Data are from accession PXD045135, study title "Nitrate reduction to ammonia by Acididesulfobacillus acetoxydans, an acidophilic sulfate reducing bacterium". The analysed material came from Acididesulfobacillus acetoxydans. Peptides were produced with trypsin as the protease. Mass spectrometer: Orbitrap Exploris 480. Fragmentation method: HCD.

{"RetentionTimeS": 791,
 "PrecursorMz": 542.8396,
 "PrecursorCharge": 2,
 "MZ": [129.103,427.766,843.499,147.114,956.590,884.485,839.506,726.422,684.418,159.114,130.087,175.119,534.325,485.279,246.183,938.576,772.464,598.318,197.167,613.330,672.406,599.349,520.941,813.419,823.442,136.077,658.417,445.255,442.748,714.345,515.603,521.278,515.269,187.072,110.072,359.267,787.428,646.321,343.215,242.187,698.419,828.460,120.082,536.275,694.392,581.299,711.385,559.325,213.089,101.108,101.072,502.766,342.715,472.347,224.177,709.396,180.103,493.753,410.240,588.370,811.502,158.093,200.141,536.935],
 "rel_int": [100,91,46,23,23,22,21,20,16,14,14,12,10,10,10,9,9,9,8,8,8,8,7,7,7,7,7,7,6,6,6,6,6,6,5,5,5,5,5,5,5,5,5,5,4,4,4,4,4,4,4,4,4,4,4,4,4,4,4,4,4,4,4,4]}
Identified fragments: y1 +K = 147.114; y2 +V = 246.183; y3 +L = 359.267; y4 +I = 472.347; y6 +GE = 658.417; y7 +N = 772.464; y8 +A = 843.499; y9 +L = 956.590; b2 +KL = 242.187; b6 = 613.330; b7 +I = 726.422; b8 +L = 839.506; b9 +V = 938.576; y1-H2O = 129.103; y1-NH3 = 130.087; b2-H2O = 224.177; b4-NH3 = 410.240; b7-NH3 = 709.396; a1 = 101.108; precursor-NH3++ = 534.325
Proposed sequence: KLANGEILVK 0.90
PTMs: none
Calculated monoisotopic mass: 1083.6652 Da
Precursor error: -0.5 ppm
Bonds covered: 8 of 9
Protein match: Multimeric flavodoxin WrbA (DEACI_2590, A0A8S0W8M1)
Residues: 13-22
Protein's organism: Acididesulfobacillus acetoxydans